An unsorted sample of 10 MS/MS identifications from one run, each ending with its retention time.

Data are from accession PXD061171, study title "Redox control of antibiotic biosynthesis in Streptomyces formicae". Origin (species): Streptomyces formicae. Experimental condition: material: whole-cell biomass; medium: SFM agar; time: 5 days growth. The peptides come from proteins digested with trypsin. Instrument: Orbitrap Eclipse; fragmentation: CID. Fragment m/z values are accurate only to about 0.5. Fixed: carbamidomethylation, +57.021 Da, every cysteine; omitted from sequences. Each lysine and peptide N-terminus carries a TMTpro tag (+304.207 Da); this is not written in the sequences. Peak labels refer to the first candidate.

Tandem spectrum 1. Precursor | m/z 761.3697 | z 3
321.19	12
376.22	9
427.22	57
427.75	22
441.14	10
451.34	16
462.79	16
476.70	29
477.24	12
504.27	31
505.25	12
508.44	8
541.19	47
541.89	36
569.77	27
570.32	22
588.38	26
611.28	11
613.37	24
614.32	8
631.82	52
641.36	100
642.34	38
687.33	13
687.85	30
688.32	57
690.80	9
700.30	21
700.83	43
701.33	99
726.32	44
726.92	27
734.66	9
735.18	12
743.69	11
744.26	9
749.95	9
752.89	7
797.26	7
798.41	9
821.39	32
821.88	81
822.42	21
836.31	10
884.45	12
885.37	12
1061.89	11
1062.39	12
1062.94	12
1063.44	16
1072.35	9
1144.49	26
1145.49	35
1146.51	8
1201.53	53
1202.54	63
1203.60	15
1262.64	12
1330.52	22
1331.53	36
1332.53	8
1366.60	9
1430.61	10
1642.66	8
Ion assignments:
611.28 y4
797.26 y5 +W
884.45 y6 +S
1144.49 y8 +PY
1201.53 y9 +G
1330.52 y10 +E
821.39 y13 2+ +PDV
376.22 b1 +A
504.27 b2 +Q
641.36 b3 +H
427.22 b5 2+ +PD
476.70 b6 2+ +V
541.19 b7 2+ +E
569.77 b8 2+ +G
700.30 b10 2+ +PY
743.69 b11 2+ +S
1063.44 b7-H2O
690.80 b10-H2O 2+
613.37 a3
321.19 b3 2+ or y2-NH3
836.31 b12 2+ or b5-NH3
505.25 b2 13C
642.34 b3 13C
First choice: AQHPDVEGPYSWWSYR, very high
Recorded at 76.2 min

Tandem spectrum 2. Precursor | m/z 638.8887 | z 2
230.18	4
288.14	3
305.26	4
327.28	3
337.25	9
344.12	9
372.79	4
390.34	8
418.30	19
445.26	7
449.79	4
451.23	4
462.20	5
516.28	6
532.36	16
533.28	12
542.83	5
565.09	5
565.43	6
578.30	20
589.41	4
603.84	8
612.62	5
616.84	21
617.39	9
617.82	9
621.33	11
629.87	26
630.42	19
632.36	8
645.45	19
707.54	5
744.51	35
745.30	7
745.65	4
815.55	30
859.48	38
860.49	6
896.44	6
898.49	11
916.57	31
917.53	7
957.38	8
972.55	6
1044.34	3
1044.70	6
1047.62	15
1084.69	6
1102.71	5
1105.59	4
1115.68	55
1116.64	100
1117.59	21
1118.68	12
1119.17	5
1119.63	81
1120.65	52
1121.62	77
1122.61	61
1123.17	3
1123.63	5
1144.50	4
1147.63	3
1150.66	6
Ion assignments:
462.20 y3 +TWR
533.28 y4 +A
632.36 y5 +V
859.48 y7 +NL
418.30 b1 +L
532.36 b2 +N
645.45 b3 +L
744.51 b4 +V
815.55 b5 +A
916.57 b6 +T
1102.71 b7 +W
344.12 y2-NH3
445.26 y3-NH3
516.28 y4-NH3
898.49 b6-H2O
1084.69 b7-H2O
390.34 a1
617.39 a3
629.87 precursor-H2O 2+
860.49 y7 13C
917.53 b6 13C
First choice: LNLVATWR, very high
Recorded at 81.7 min

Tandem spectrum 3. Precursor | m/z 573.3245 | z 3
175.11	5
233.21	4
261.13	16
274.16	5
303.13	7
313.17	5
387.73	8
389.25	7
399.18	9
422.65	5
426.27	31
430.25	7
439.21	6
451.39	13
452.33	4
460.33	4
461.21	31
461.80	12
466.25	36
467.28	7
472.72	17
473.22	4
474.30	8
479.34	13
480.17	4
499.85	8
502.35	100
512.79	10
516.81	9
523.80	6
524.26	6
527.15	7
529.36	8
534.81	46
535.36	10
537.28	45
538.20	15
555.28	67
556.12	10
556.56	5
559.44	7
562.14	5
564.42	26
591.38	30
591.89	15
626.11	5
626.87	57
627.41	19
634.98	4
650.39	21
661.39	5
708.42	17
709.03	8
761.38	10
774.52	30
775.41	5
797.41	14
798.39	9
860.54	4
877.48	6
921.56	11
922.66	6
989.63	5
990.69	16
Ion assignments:
175.11 y1 +R
303.13 y2 +Q
466.25 y3 +Y
537.28 y4 +A
650.39 y5 +L
797.41 y6 +F
399.18 y6 2+
472.72 y7 2+ +F
529.36 y8 2+ +L
661.39 b4
774.52 b5 +L
921.56 b6 +F
461.21 b6 2+
534.81 b7 2+ +F
591.38 b8 2+ +L
626.87 b9 2+ +A
708.42 b10 2+ +Y
467.28 y3 13C
538.20 y4 13C
775.41 b5 13C
798.39 y6 13C
922.66 b6 13C
First choice: LDAGLFFLAYQR, very high
Recorded at 103.0 min

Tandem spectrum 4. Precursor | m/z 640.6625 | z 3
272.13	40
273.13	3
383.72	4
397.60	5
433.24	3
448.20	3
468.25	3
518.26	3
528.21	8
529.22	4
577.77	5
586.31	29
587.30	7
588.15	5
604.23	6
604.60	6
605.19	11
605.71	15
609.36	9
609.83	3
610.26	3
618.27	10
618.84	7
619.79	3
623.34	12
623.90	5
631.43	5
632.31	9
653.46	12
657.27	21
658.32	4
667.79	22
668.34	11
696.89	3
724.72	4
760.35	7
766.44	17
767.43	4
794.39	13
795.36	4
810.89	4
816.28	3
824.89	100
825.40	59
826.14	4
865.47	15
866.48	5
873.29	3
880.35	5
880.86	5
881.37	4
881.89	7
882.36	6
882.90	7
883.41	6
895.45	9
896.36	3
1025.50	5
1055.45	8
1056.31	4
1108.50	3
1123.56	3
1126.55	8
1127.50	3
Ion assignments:
272.13 y2 +PR
586.31 y6
657.27 y7 +A
794.39 y8 +H
397.60 y8 2+
895.45 y9 +T
448.20 y9 2+
1055.45 y10 +C
528.21 y10 2+
577.77 y11 2+ +V
468.25 b1 +Y
653.46 b4 +GAG
766.44 b5 +L
865.47 b6 +V
1025.50 b7 +C
1126.55 b8 +T
632.31 b9 2+ +H
667.79 b10 2+ +A
760.35 b13 2+ +GGA
824.89 b14 2+ +E
623.34 b9-H2O 2+
587.30 y6 13C
658.32 y7 13C
767.43 b5 13C
795.36 y8 13C
866.48 b6 13C
896.36 y9 13C
1056.31 y10 13C
1127.50 b8 13C
First choice: YGAGLVCTHAGGAEPR, very high
Recorded at 52.0 min

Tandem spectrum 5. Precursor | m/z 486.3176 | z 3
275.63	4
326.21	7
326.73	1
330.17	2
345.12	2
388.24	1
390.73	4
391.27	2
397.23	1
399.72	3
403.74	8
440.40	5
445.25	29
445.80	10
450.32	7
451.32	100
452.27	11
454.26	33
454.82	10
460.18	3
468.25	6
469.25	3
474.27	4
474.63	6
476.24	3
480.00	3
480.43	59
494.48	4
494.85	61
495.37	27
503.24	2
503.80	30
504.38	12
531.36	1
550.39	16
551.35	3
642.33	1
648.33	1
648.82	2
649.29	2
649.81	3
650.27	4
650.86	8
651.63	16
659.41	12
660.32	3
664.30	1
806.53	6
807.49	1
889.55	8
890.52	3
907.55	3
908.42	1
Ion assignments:
451.32 y1 +K
550.39 y2 +V
651.63 y3 +T
326.21 y3 2+
399.72 y4 2+ +F
531.36 b2 +LI
659.41 b4 +GA
806.53 b5 +F
403.74 b5 2+
907.55 b6 +T
454.26 b6 2+
503.80 b7 2+ +V
889.55 b6-H2O
445.25 b6-H2O 2+
494.85 b7-H2O 2+
480.43 precursor-H2O 3+
452.27 y1 13C
551.35 y2 13C
660.32 b4 13C
807.49 b5 13C
890.52 b6-H2O 13C
908.42 b6 13C
First choice: LIGAFTVK, very high
Recorded at 86.2 min

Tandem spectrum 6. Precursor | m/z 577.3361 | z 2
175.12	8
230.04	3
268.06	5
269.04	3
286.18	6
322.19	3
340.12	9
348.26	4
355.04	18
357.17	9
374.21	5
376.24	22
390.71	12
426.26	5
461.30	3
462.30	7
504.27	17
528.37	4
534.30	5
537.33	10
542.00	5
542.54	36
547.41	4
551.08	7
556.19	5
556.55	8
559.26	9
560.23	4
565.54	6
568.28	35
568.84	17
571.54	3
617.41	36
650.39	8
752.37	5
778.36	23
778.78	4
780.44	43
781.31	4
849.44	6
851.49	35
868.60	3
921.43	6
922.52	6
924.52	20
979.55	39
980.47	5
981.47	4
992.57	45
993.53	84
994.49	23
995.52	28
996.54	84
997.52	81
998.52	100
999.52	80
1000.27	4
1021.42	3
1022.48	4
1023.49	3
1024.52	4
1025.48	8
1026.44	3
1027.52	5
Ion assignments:
175.12 y1 +R
374.21 y3 +AQ
537.33 y4 +Y
650.39 y5 +L
778.36 y6 +Q
376.24 b1 +A
504.27 b2 +Q
617.41 b3 +L
780.44 b4 +Y
851.49 b5 +A
979.55 b6 +Q
286.18 y2-NH3
357.17 y3-NH3
348.26 a1
568.28 precursor-H2O 2+
781.31 b4 13C
980.47 b6 13C
First choice: AQLYAQR, very high
Recorded at 46.6 min

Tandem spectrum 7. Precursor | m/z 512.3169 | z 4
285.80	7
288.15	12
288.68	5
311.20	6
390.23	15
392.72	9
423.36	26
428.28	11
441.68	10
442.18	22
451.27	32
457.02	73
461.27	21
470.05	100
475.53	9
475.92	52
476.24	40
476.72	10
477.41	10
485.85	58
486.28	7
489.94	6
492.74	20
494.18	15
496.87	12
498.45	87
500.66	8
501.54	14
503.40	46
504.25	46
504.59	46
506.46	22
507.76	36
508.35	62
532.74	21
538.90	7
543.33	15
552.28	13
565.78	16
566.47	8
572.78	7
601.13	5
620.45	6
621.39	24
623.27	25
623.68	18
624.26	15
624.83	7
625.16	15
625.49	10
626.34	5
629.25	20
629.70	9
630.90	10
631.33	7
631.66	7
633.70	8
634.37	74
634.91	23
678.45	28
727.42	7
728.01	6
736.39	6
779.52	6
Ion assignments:
451.27 y1 +K
621.39 y3 +IG
311.20 y3 2+
678.45 y4 +G
779.52 y5 +T
631.33 y9 2+
736.39 y11 2+ +PL
288.15 b2 2+ +NR
565.78 b7 2+
634.37 b8 2+ +H
457.02 b9 3+ +T
476.24 b10 3+ +G
508.35 y2 or y7 2+
First choice: NRPLVFVHTGIGK, very high
Recorded at 61.9 min

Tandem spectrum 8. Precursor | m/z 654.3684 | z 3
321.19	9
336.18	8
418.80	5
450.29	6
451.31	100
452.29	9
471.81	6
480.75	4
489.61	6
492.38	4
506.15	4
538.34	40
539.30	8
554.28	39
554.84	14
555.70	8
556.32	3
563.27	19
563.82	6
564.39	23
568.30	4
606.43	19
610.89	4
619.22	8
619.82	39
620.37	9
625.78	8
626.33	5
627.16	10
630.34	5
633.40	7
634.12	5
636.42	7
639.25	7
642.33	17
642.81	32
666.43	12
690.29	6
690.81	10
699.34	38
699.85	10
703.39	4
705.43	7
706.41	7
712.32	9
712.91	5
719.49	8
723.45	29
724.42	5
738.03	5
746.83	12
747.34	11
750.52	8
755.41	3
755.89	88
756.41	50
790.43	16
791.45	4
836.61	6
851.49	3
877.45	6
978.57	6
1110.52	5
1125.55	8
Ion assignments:
451.31 y1 +K
538.34 y2 +S
666.43 y3 +Q
723.45 y4 +G
836.61 y5 +L
418.80 y5 2+
492.38 y6 2+ +M(+15.99)
719.49 b4
790.43 b5 +A
877.45 b6 +S
978.57 b7 +T
1125.55 b8 +M(+15.99)
563.27 b8 2+
619.82 b9 2+ +L
712.32 b11 2+ +GQ
755.89 b12 2+ +S
630.34 b3-H2O
480.75 b7-H2O 2+
554.28 b8-H2O 2+
703.39 b11-H2O 2+
746.83 b12-H2O 2+
452.29 y1 13C
539.30 y2 13C
724.42 y4 13C
791.45 b5 13C
First choice: ETLAASTM(+15.99)LGQSK, very high
Recorded at 60.5 min

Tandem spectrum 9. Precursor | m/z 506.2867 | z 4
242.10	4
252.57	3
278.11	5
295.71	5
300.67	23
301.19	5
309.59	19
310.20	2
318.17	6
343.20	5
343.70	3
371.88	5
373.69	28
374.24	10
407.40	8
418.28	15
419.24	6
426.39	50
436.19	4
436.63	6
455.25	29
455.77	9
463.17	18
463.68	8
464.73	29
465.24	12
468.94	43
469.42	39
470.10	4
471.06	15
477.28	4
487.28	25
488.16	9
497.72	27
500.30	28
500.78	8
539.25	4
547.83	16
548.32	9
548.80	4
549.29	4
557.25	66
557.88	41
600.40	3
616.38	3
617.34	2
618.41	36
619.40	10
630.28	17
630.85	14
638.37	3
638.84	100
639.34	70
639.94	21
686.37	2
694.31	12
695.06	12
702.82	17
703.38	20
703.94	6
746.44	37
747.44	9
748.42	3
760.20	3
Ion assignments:
407.40 y4 2+
464.73 y5 2+ +D
500.30 y6 2+ +A
557.25 y7 2+ +N
638.84 y8 2+ +Y
426.39 y8 3+
702.82 y9 2+ +Q
468.94 y9 3+
418.28 b1 +I
618.41 b3 +SI
746.44 b4 +Q
547.83 b7 2+ +YNA
487.28 b2-H2O
600.40 b3-H2O
477.28 a2
488.16 b2-H2O 13C
619.40 b3 13C
747.44 b4 13C
First choice: ISIQYNADQPHK, very high
Recorded at 59.9 min

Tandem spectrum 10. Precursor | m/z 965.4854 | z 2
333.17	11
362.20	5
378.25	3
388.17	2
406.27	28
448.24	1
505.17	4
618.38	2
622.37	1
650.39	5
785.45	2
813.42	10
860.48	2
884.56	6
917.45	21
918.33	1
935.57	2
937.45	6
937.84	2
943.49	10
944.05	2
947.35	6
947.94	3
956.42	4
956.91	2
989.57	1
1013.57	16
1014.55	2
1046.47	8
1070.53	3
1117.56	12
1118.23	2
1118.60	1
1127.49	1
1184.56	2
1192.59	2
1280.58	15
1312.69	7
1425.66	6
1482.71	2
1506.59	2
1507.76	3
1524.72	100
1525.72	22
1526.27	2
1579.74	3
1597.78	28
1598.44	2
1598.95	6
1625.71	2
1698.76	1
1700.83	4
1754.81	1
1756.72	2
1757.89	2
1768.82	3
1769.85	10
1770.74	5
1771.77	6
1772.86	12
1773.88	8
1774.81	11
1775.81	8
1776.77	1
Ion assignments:
333.17 y3 +TGR
448.24 y4 +D
505.17 y5 +G
618.38 y6 +I
917.45 y10
1046.47 y11 +E
1117.56 y12 +A
1280.58 y13 +Y
1524.72 y15 +PF
406.27 b1 +T
650.39 b3 +PF
813.42 b4 +Y
884.56 b5 +A
1013.57 b6 +E
1070.53 b7 +G
1184.56 b9 +GG
1312.69 b10 +Q
1425.66 b11 +I
1482.71 b12 +G
1597.78 b13 +D
1507.76 y15-NH3
1579.74 b13-H2O
378.25 a1
622.37 a3
956.42 precursor-H2O 2+
918.33 y10 13C
1014.55 b6 13C
1525.72 y15 13C
First choice: TPFYAEGGGQIGDTGR, very high
Recorded at 63.4 min